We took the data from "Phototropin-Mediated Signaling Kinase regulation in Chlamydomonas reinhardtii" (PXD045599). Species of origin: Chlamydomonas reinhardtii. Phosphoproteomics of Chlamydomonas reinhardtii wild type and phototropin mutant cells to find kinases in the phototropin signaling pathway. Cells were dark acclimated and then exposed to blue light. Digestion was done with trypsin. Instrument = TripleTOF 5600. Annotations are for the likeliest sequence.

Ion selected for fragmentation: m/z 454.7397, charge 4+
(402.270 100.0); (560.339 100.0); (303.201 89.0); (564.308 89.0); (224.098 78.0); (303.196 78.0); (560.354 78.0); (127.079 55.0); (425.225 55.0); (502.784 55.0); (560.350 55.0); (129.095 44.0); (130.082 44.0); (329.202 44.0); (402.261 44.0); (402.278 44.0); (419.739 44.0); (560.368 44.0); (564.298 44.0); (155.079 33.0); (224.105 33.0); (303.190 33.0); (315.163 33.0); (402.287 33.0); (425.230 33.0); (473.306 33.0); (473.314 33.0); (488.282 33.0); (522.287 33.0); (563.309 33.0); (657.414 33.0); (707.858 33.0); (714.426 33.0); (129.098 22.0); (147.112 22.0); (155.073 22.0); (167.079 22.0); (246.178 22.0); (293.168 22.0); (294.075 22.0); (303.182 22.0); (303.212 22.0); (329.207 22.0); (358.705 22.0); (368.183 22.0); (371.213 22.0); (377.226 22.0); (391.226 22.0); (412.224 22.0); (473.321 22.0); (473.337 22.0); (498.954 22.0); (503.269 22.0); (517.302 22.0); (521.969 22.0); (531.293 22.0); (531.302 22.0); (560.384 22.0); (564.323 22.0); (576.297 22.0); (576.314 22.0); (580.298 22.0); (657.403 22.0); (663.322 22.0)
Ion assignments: 147.112: y1 +K | 246.178: y2 +V | 303.201: y3 +G | 402.270: y4 +V | 473.306: y5 +A | 560.339: y6 +S | 657.403: y7 +P | 329.202: y7(2+) | 714.426: y8 +G | 498.954: y15(3+) | 155.079: b2 +GP | 368.183: b10(3+) | 224.105: b3-H3PO4 | 502.784: b10-H3PO4(2+) | 531.293: b11-H3PO4(2+) | 663.322: b13-H2O(2+) | 315.163: int(SAVG)
Call: GPS[+79.9663]PPHRPPVGPSAVGVK (near certain, 99%)
Modifications: phosphorylation on S3
Chemical formula: C78H127N24O24P
Matched intensity: 30%
Protein: Uncharacterized protein (CHLRE_06g263250v5, A0A2K3DMT2)
Residues: 3219-3236
Observed mass: 1814.930 Da